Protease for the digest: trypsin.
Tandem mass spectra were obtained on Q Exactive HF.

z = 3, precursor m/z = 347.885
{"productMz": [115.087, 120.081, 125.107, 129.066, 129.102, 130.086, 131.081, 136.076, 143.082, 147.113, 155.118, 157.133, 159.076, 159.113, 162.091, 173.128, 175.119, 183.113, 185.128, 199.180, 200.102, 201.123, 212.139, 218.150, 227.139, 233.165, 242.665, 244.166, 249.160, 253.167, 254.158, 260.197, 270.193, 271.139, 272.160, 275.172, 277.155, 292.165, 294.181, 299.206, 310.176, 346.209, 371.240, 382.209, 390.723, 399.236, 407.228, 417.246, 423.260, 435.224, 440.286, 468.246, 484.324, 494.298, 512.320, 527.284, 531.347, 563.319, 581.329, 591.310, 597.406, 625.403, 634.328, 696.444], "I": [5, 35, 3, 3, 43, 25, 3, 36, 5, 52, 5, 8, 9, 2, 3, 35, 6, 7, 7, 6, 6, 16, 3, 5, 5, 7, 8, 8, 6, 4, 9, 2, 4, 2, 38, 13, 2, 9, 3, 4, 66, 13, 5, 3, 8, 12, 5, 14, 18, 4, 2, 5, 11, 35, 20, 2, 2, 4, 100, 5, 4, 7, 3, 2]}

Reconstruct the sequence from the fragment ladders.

The precursor's neutral mass is 1040.633 Da, given m/z 347.885 and charge 3+.

Series: y; read from: C-terminus; start: water plus a proton (19.018):
y1 147.113: +128.095 = K
y2 218.150: +71.037 = A
y3 275.172: +57.022 = G
y4 346.209: +71.037 = A
y5 417.246: +71.037 = A
Delta mass, final y ion to intact peptide (MH+): 624.39 = an open gap

The b series is read from the N-terminus and starts from a proton (1.007):
b2 270.193: +269.186 = possibly L/I + R (order not shown)
b3 399.236: +129.043 = E
b4 512.320: +113.084 = L/I
b5 625.403: +113.083 = L/I
b6 696.444: +71.041 = A

Partial sequence: [gap 269.186]ELLAAGAK. L = Leu or Ile.

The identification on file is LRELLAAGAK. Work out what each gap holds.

269.186 Da is LR, whose residues add up to 269.185.
Peptide mass: 1040.634 Da (calculated).

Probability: 99%
Identified fragments: 147.113 y1 | 129.102 y1-H2O | 130.086 y1-NH3 | 512.320 b4 | 201.123 y2-NH3 | 417.246 y5 | 346.209 y4 | 275.172 y3 | 399.236 b3 | 484.324 a4 | 625.403 b5 | 200.102 AAG internal | 371.240 a3 | 218.150 y2 | 597.406 a5 | 253.167 b2-NH3 | 270.193 b2 | 382.209 b3-NH3 | 696.444 b6 | 271.139 AAGA internal